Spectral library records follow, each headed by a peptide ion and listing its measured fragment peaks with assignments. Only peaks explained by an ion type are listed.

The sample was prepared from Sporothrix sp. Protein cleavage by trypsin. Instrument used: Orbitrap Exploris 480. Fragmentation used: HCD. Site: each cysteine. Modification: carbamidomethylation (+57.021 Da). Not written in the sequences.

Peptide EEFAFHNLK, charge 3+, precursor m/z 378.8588
	120.0808;999 (imm F)
	129.1024;234 (y1-H2O)
	130.0860;122 (y1-NH3)
	147.1130;152 (y1)
	365.2033;66 (y6^2+)
	374.2410;55 (y3)
	511.3024;84 (y4)
	658.3674;63 (y5)
Assignment confidence: confident, 99%

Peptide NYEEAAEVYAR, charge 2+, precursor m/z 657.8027
	136.0758;999 (imm Y)
	175.1191;844 (y1)
	250.1191;764 (a2)
	278.1138;303 (b2)
	407.1556;152 (b3)
	637.3262;223 (y5)
	708.3711;301 (y6)
	779.4080;438 (y7)
	908.4464;592 (y8)
	1037.4901;802 (y9)
Assignment confidence: confident, 99%

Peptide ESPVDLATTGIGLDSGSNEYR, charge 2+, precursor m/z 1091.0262
	136.0755;243 (imm Y)
	169.1336;263 (int PV-CO)
	175.1185;352 (y1)
	197.1285;183 (int PV)
	296.1239;143 (b3-H2O)
	312.1558;867 (int PVD)
	338.1817;176 (y2)
	425.2387;192 (int PVDL)
	496.2740;211 (int PVDLA)
	510.2180;399 (b5-H2O)
	623.2978;255 (b6-H2O)
	641.3143;232 (b6)
	694.3385;135 (b7-H2O)
	712.3494;195 (b7)
	725.3245;153 (y6)
	812.3504;494 (y7)
	927.3896;275 (y8)
	1040.4642;159 (y9)
	1097.4873;999 (y10)
	1123.5757;388 (b12-H2O)
	1210.5746;208 (y11)
	1267.5851;772 (y12)
	1368.6565;516 (y13)
	1469.6935;840 (y14)
	1522.7004;138 (y15-H2O)
	1540.7240;640 (y15)
	1653.7958;203 (y16)
	1768.8438;184 (y17)
Assignment confidence: confident, 99%